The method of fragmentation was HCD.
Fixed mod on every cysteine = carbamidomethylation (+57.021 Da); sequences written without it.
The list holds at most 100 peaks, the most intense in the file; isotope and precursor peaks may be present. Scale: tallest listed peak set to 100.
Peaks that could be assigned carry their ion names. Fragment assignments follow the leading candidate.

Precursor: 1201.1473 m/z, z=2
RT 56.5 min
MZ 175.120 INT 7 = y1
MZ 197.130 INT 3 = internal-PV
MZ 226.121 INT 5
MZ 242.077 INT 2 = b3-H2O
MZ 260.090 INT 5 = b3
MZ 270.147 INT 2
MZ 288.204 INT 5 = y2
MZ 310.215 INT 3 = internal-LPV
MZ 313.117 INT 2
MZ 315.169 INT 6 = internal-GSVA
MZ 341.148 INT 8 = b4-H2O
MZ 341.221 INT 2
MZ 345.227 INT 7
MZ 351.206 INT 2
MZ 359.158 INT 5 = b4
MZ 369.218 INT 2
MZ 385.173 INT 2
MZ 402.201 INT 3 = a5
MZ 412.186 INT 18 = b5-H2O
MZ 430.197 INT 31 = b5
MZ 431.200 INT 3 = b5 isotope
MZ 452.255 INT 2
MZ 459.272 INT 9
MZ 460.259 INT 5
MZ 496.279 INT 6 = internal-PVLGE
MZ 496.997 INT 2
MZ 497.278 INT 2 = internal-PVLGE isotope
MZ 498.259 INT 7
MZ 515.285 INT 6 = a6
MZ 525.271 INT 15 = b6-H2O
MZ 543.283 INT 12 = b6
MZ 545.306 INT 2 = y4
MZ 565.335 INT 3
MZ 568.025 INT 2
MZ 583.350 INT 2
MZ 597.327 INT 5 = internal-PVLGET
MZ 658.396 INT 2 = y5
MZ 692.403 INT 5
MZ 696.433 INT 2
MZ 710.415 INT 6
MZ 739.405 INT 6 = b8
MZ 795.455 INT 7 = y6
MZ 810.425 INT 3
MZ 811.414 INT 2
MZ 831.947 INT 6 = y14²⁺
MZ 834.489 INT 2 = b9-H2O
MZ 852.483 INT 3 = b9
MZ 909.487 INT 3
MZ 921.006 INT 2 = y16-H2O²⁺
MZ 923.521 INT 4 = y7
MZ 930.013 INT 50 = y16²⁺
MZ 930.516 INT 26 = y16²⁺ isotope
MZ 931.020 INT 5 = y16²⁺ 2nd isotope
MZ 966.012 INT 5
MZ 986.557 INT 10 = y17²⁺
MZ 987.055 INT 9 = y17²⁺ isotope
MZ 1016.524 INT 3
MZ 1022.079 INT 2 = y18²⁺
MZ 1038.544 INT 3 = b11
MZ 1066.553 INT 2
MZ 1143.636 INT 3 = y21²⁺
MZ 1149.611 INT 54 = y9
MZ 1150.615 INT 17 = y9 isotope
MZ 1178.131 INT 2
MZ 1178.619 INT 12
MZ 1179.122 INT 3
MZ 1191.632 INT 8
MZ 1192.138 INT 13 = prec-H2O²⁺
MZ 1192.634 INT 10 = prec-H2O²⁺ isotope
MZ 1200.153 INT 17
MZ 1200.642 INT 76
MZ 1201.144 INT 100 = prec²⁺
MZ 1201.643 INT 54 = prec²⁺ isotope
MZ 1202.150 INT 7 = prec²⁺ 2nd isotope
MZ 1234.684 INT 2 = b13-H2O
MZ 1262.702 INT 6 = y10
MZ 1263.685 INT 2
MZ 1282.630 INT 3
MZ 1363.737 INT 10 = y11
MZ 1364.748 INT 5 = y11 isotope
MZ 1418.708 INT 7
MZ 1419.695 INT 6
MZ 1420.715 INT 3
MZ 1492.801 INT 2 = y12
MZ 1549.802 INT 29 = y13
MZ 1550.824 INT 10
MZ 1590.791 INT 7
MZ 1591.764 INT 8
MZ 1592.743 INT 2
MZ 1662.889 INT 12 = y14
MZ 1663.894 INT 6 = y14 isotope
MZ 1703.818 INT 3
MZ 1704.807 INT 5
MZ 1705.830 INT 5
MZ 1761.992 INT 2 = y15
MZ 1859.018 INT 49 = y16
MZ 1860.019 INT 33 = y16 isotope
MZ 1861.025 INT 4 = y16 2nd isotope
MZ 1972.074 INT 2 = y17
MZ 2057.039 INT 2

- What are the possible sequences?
  DGSVALPVLGETLPEQHLQELR - high, 99%
Probable second peptide in the scan: TPAVTLLLGDHGWVEHVDNGIR/2 at m/z 1200.14, with b3 270.147, y3 345.227, b4 369.218, y4 459.272, b6 583.350, b7 696.433, y7 810.425, y12 1418.708